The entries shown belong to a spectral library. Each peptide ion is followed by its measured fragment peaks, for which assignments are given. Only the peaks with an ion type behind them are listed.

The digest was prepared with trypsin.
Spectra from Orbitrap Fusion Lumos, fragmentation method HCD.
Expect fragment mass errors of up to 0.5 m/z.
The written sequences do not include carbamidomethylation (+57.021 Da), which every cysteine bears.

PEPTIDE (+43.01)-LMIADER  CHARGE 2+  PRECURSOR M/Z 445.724
603.40 / 999 y5
304.23 / 909 y2
490.26 / 719 y4
734.42 / 700 y6
604.33 / 344 y5 13C
735.37 / 311 y6 13C
157.05 / 297 b1
288.15 / 169 b2
491.30 / 147 y4 13C
175.12 / 146 y1
419.20 / 138 y3
287.19 / 56 y2-NH3
402.23 / 52 y3-NH3
420.22 / 47 y3 13C
401.25 / 44 b3
586.35 / 42 y5-NH3
473.23 / 38 y4-NH3
260.18 / 36 a2
286.19 / 36 y2-H2O
717.40 / 24 y6-NH3
585.36 / 22 y5-H2O
Assignment confidence: very likely

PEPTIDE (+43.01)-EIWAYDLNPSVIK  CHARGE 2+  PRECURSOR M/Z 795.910
543.40 / 999 y5
1048.60 / 950 y9
1119.64 / 779 y10
158.97 / 751 imm. W
472.23 / 692 b3
286.25 / 648 b2
1120.68 / 644 y10 13C
1049.58 / 597 y9 13C
1305.80 / 530 y11
657.45 / 413 y6
544.46 / 366 y5 13C
260.23 / 325 y2
885.48 / 317 y8
770.48 / 267 y7
1306.69 / 267 y11 13C
Assignment confidence: very likely